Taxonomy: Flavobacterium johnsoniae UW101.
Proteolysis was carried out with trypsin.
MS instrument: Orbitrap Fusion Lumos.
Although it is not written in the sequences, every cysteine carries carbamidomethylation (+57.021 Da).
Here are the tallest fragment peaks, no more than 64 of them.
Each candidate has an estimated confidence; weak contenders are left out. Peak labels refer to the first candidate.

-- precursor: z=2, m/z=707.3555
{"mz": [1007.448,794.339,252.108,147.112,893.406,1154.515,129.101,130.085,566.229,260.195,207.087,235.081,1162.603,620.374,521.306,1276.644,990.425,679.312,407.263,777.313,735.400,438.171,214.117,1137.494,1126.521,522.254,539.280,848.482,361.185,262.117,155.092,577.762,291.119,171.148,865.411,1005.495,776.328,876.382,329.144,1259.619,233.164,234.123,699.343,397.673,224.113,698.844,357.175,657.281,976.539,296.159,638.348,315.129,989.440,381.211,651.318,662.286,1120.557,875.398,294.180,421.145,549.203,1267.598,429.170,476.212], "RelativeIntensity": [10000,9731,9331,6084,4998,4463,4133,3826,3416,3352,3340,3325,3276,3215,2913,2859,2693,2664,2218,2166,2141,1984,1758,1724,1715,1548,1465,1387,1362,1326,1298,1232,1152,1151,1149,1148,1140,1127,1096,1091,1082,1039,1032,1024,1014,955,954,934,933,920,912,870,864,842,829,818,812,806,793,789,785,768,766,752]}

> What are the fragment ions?
147.112 is y1 +K; 260.195 is y2 +I; 407.263 is y3 +F; 521.306 is y4 +N; 620.374 is y5 +V; 735.400 is y6 +D; 848.482 is y7 +L; 976.539 is y8 +Q; 1162.603 is y10 +GE; 1276.644 is y11 +N; 252.108 is b2 +HN; 438.171 is b4 +GE; 566.229 is b5 +Q; 679.312 is b6 +L; 794.339 is b7 +D; 397.673 is b7²⁺; 893.406 is b8 +V; 1007.448 is b9 +N; 1154.515 is b10 +F; 577.762 is b10²⁺; 1267.598 is b11 +I; 129.101 is y1-H2O; 130.085 is y1-NH3; 1259.619 is y11-NH3; 235.081 is b2-NH3; 291.119 is b3-H2O; 421.145 is b4-NH3; 549.203 is b5-NH3; 662.286 is b6-NH3; 776.328 is b7-H2O; 777.313 is b7-NH3; 875.398 is b8-H2O; 876.382 is b8-NH3; 989.440 is b9-H2O; 990.425 is b9-NH3; 1137.494 is b10-NH3; 224.113 is a2; 651.318 is a6; 865.411 is a8; 1126.521 is a10; 698.844 is parent-NH3²⁺; 214.117 is int. VN; 234.123 is int. NF-CO; 262.117 is int. NF; 315.129 is int. GEQ; 329.144 is int. DVN; 357.175 is int. QLD; 361.185 is int. VNF; 429.170 is int. NGEQ; 476.212 is int. DVNF; 699.343 is parent-NH3²⁺ isotope

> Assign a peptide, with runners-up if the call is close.
HNGEQLDVNFIK, probability 0.99